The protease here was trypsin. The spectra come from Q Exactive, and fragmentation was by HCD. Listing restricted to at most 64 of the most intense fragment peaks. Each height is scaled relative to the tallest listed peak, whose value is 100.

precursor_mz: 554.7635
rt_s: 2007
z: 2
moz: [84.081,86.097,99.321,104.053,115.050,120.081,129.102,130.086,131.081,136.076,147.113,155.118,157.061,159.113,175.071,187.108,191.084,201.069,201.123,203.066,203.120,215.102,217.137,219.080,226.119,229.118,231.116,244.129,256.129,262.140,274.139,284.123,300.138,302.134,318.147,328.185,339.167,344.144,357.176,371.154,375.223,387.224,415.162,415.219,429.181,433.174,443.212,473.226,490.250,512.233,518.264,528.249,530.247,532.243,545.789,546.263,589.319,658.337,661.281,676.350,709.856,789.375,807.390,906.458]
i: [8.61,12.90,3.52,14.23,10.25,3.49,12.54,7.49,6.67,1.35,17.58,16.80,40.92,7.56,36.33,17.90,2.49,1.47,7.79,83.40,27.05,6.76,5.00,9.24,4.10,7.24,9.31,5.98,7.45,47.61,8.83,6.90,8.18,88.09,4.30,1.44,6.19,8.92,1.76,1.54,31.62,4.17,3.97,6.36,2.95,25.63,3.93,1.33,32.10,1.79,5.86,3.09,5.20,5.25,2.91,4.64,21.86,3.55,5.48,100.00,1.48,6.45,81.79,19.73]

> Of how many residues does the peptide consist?
10 amino acid residues.

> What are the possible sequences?
SDVMSVDIDK, 99%

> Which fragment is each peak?
84.081 (imm. K-NH3) | 86.097 (imm. L/I) | 104.053 (imm. M) | 129.102 (y1-H2O) | 130.086 (y1-NH3) | 147.113 (y1) | 159.113 (SV-CO internal) | 175.071 (a2) | 187.108 (SV internal) | 191.084 (MS-CO internal) | 201.069 (MS-H2O internal) | 201.123 (DI-CO internal) | 203.066 (b2) | 203.120 (VM-CO internal) | 215.102 (DV internal) | 219.080 (MS internal) | 229.118 (DI internal) | 231.116 (VM internal) | 244.129 (y2-H2O) | 262.140 (y2) | 274.139 (a3) | 284.123 (b3-H2O) | 300.138 (VMS-H2O internal) | 302.134 (b3) | 318.147 (VMS internal) | 328.185 (VDI internal) | 344.144 (DID internal) | 375.223 (y3) | 415.162 (b4-H2O) | 415.219 (SVDI internal) | 433.174 (b4) | 443.212 (VDID internal) | 473.226 (y4-NH3) | 490.250 (y4) | 589.319 (y5) | 658.337 (y6-H2O) | 676.350 (y6) | 789.375 (y7-H2O) | 807.390 (y7) | 906.458 (y8)

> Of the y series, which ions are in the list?
y1, y2, y3, y4, y5, y6, y7 and y8.

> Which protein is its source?
Small ribosomal subunit protein RACK1 (ASC1, P38011), residues 108 to 117.

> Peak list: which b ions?
b2, b3 and b4.